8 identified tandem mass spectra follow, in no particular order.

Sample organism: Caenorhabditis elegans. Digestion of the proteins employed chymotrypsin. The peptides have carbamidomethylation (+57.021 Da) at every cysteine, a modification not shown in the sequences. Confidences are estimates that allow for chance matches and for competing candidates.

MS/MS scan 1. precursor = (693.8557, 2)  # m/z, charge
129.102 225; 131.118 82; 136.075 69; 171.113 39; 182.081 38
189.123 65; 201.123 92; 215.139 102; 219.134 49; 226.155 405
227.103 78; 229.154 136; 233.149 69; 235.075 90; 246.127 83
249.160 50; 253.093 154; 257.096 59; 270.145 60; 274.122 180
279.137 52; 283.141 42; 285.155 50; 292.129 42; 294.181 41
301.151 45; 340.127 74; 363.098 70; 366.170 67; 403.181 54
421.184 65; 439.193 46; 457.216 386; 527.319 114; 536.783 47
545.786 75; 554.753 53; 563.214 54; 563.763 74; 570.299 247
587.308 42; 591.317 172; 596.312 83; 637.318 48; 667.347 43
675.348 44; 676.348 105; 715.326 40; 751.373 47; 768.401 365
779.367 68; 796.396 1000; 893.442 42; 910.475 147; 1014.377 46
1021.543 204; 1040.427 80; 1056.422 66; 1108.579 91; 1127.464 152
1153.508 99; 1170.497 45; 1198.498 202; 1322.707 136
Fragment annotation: 279.137 y2 +M(+15.99)L, 366.170 y3 +S, 591.317 y5 +PK, 457.216 b4, 570.299 b5 +L, 667.347 b6 +P, 796.396 b7 +E, 893.442 b8 +P, 1021.543 b9 +K, 1108.579 b10 +S, 215.139 y2-64, 527.319 y5-64, 779.367 b7-17, 545.786 b10-18^2, 768.401 a7
Match: RGQDLPEPKSM(+15.99)L [0.99]
Calculated mass: 1385.6973 Da; Taxon: Caenorhabditis elegans; Measured neutral mass: 1385.697 Da; Stretches of unproven order: R1-D4, M11-L12

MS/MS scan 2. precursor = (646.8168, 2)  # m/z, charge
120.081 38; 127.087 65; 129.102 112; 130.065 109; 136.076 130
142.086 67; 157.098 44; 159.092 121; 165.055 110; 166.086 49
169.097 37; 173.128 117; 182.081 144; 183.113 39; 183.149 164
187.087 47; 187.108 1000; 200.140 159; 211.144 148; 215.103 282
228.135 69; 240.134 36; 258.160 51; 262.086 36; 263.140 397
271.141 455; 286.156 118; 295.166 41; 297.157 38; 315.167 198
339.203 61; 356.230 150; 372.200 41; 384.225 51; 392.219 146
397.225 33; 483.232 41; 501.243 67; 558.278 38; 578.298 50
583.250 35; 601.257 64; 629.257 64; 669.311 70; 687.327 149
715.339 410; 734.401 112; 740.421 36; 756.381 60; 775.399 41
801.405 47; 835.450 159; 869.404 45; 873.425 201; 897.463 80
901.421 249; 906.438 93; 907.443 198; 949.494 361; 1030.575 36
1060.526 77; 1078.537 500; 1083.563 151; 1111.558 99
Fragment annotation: 182.081 y1 +Y, 295.166 y2 +L, 392.219 y3 +P, 578.298 y4 +W, 734.401 y5 +R, 835.450 y6 +T, 949.494 y7 +N, 1078.537 y8 +E, 215.103 b2 +DV, 715.339 b6, 901.421 b7 +W, 1111.558 b9 +PL, 1060.526 y8-18, 187.108 a2, 873.425 a7, 1083.563 a9, 183.149 int. PL-28, 211.144 int. PL, 372.200 int. NTR, 397.225 int. WPL, 501.243 int. ENTR, 558.278 int. NTRW, 136.076 Y immonium, 159.092 W immonium
Match: DVENTRWPLY [0.99]
Calculated mass: 1291.6197 Da; Taxon: Caenorhabditis elegans; Measured neutral mass: 1291.619 Da; Stretches of unproven order: D1-V2

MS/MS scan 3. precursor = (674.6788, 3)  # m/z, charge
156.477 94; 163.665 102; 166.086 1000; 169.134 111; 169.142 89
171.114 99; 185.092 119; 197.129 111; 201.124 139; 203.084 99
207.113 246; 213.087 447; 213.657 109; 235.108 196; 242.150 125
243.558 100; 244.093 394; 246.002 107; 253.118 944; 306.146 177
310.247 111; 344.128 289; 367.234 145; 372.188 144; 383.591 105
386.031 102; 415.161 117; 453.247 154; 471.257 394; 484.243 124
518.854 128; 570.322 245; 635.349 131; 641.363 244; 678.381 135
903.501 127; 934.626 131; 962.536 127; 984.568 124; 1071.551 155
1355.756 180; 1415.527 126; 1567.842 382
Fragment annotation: 166.086 y1 +F, 253.118 y2 +S, 244.093 b2 +DQ, 372.188 b3 +K, 471.257 b4 +V, 570.322 b5 +V, 641.363 b6 +A, 1355.756 b13, 678.381 b13^2, 1567.842 b15 +PD, 235.108 y2-18, 306.146 y3-18, 453.247 b4-18, 171.114 int. VA, 185.092 int. PD-28, 203.084 int. MA, 213.087 int. PD, 344.128 int. PDM
Match: DQKVVASTGKVEIPDMASF [0.99]
Calculated mass: 2021.0139 Da; Taxon: Caenorhabditis elegans; Measured neutral mass: 2021.015 Da; Stretches of unproven order: D1-Q2, S7-I13, P14-D15, M16-A17

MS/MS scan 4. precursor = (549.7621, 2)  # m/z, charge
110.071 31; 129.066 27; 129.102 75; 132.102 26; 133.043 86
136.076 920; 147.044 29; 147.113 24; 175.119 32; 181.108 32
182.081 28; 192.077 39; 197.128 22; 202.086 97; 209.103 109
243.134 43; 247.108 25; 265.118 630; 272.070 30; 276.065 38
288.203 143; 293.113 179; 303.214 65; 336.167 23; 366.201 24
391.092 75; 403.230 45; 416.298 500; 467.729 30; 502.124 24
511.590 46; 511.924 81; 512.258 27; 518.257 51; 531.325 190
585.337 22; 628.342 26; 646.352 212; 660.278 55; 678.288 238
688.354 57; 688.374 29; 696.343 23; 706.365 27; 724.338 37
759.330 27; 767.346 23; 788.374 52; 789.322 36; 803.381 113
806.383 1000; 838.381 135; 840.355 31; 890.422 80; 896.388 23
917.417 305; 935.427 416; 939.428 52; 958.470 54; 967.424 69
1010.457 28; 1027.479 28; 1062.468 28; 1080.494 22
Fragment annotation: 132.102 y1 +L, 890.422 y7, 1027.479 y8 +H, 209.103 b2 +AH, 724.338 b6, 838.381 b7 +N, 967.424 b8 +E, 243.134 y2-18, 1010.457 y8-17, 181.108 a2, 696.343 a6, 939.428 a8, 110.071 H immonium
Match: AHERETNEL [0.90]
Calculated mass: 1097.5102 Da; Taxon: Caenorhabditis elegans; Measured neutral mass: 1097.510 Da; Stretches of unproven order: E3-T6

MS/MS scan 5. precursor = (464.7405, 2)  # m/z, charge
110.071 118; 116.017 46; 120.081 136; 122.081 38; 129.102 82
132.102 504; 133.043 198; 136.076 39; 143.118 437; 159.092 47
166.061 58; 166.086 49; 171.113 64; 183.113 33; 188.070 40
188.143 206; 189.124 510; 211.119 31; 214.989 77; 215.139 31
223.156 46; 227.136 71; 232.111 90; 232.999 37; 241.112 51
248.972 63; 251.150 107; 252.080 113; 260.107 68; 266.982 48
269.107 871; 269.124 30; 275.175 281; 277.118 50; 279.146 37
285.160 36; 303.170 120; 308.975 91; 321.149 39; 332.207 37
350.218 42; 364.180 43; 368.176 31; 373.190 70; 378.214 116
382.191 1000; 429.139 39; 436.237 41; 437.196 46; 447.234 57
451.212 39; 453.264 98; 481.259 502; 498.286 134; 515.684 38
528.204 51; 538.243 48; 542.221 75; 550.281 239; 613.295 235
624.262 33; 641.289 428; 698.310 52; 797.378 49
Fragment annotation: 132.102 y1 +L, 189.124 y2 +G, 269.107 b2 +MH, 382.191 b3 +L, 481.259 b4 +V, 641.289 b5 +C, 321.149 b5^2, 797.378 b7 +VG, 171.113 y2-18, 364.180 b3-18, 241.112 a2, 453.264 a4, 613.295 a5, 223.156 int. HL-28, 232.111 int. VC-28, 251.150 int. HL, 260.107 int. VC, 350.218 int. HLV, 373.190 int. LVC, 110.071 H immonium, 133.043 C(cam) immonium
Match: MHLVCVGL [0.99]
Calculated mass: 927.4670 Da; Taxon: Caenorhabditis elegans; Measured neutral mass: 927.466 Da; Stretches of unproven order: M1-H2

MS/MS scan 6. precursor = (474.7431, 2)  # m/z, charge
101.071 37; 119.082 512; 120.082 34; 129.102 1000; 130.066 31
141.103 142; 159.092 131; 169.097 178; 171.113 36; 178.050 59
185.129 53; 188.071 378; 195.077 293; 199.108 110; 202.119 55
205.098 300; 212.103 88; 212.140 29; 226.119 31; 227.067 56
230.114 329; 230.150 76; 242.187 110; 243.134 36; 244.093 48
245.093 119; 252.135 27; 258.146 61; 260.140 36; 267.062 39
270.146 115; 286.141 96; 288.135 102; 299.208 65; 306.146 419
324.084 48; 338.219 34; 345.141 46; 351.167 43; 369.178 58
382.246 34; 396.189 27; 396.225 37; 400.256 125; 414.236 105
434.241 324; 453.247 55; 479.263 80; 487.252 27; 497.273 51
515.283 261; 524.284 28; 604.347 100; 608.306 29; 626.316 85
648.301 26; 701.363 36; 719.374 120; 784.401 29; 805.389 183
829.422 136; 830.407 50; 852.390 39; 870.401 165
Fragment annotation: 205.098 y1 +W, 306.146 y2 +T, 434.241 y3 +K, 604.347 y5 +GL, 719.374 y6 +D, 230.114 b2 +TQ, 345.141 b3 +D, 288.135 y2-18, 701.363 y6-18, 829.422 y7-18, 830.407 y7-17, 212.103 b2-18, 626.316 b6-17, 202.119 a2, 286.141 int. DGL, 299.208 int. GLK, 400.256 int. GLKT, 414.236 int. DGLK, 101.071 Q immonium, 159.092 W immonium
Match: TQDGLKTW [0.99]
Calculated mass: 947.4712 Da; Taxon: Caenorhabditis elegans; Measured neutral mass: 947.472 Da; Stretches of unproven order: T1-Q2, G4-L5

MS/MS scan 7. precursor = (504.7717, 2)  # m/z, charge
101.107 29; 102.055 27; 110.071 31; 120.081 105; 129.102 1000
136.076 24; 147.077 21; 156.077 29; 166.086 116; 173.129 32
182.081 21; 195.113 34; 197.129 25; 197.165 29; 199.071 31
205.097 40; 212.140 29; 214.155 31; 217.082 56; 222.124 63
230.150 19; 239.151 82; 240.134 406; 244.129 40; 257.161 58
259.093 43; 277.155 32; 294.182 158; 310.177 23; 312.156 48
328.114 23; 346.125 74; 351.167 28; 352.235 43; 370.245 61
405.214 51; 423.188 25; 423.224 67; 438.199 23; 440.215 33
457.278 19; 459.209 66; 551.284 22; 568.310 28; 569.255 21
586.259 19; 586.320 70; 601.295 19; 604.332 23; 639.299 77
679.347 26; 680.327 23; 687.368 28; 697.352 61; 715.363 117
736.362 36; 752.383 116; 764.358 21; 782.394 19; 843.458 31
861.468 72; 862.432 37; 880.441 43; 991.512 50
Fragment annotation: 166.086 y1 +F, 294.182 y2 +K, 423.224 y3 +E, 639.299 y5 +SE, 752.383 y6 +L, 880.441 y7 +Q, 257.161 b2 +KQ, 370.245 b3 +L, 457.278 b4 +S, 586.320 b5 +E, 715.363 b6 +E, 843.458 b7 +K, 277.155 y2-17, 405.214 y3-18, 862.432 y7-18, 239.151 b2-18, 240.134 b2-17, 352.235 b3-18, 568.310 b5-18, 697.352 b6-18, 101.107 a1, 687.368 a6, 199.071 int. SE-18, 217.082 int. SE, 259.093 int. EE, 328.114 int. SEE-18, 346.125 int. SEE, 459.209 int. LSEE, 102.055 E immonium, 120.081 F immonium
Match: KQLSEEKF [0.99]
Calculated mass: 1007.5288 Da; Taxon: Caenorhabditis elegans; Measured neutral mass: 1007.529 Da; Stretches of unproven order: none

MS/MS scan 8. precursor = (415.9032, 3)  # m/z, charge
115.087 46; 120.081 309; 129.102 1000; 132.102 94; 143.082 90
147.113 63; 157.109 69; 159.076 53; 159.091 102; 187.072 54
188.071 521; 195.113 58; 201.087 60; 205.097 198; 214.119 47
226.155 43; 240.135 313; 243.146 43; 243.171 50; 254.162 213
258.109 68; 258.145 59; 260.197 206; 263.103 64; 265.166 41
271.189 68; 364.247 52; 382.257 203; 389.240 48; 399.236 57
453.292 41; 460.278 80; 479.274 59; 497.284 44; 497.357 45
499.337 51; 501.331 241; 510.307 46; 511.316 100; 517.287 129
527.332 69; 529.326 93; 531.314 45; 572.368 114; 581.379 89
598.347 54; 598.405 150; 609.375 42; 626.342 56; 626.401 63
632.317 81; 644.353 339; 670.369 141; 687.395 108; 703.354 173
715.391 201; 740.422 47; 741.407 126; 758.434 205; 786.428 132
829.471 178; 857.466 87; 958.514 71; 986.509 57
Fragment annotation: 132.102 y1 +L, 260.197 y2 +K, 389.240 y3 +E, 460.278 y4 +A, 531.314 y5 +A, 254.162 b2 +RP, 382.257 b3 +K, 529.326 b4 +F, 265.166 b4^2, 644.353 b5 +D, 715.391 b6 +A, 786.428 b7 +A, 857.466 b8 +A, 986.509 b9 +E, 243.171 y2-17, 364.247 b3-18, 511.316 b4-18, 626.342 b5-18, 501.331 a4, 687.395 a6, 758.434 a7, 829.471 a8, 958.514 a9, 214.119 int. AAA, 258.109 int. DAA, 120.081 F immonium
Match: RPKFDAAAEKL [0.99]
Calculated mass: 1244.6877 Da; Taxon: Caenorhabditis elegans; Measured neutral mass: 1244.688 Da; Stretches of unproven order: R1-P2